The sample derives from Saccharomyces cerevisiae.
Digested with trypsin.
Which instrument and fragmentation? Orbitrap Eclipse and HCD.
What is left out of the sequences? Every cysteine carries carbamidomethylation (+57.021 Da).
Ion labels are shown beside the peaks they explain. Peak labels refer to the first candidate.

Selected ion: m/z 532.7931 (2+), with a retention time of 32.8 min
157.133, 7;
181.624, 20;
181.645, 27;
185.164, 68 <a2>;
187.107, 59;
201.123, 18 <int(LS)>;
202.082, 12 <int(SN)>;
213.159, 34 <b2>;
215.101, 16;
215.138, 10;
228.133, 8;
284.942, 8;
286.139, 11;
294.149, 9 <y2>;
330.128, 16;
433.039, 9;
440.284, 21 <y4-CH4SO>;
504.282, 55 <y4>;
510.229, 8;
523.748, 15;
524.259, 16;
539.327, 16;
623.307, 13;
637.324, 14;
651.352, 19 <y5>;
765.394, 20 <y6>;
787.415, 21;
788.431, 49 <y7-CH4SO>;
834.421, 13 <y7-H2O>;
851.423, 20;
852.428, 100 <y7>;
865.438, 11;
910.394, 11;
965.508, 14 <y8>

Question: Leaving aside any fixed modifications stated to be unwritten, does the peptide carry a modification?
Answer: Yes, modified as follows: oxidation on M8.

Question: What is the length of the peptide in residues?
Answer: 9 amino acid residues.

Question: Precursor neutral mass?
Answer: 1063.572 Da, calculated as (m/z − 1.00728) × 2.

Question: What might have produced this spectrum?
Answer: VLSNFPLM(+15.99)K
Conf.: secure, 99%
Next best: none found